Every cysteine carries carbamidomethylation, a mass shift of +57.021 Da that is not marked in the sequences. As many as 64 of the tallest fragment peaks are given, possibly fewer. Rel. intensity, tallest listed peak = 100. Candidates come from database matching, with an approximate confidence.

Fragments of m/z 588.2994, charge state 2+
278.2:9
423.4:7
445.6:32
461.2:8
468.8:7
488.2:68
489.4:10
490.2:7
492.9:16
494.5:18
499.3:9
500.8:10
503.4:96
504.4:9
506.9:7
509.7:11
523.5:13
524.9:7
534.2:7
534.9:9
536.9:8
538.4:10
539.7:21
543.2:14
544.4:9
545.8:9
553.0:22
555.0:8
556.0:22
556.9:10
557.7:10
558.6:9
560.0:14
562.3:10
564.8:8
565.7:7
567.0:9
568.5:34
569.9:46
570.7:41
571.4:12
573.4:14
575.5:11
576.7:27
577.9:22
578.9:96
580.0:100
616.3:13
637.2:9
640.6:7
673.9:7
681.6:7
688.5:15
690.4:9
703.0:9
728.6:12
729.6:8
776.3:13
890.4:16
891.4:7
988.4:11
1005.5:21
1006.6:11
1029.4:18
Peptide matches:
* AVDNCKPLMK (0.99)
Modified residues: only the fixed ones; Theoretical neutral mass: 1174.5839 Da; Precursor error: +0.3 ppm; Backbone bonds with an ion: 8 of 9; From protein: Small ribosomal subunit protein uS7 domain-containing protein (CHLRE_14g618700v5, A0A2K3CXT8); Species: Chlamydomonas reinhardtii
Identified fragments:
278.2	y2
445.6	y7++
488.2	y4
489.4	y4 13C
503.4	y8++
553.0	y9++
560.0	b5
578.9	precursor-H2O++
616.3	y5
776.3	y6
890.4	y7
891.4	y7 13C
1005.5	y8
1006.6	y8 13C
1029.4	b9

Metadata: In terms of species, the sample is from Chlamydomonas reinhardtii. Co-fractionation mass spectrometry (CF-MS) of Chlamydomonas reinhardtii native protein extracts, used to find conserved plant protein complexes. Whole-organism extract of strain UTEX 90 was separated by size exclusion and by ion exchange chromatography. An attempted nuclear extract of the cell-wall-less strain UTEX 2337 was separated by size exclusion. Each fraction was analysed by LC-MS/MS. Digestion of the proteins employed trypsin. Low-resolution MS/MS; allow 0.5 m/z on fragment masses.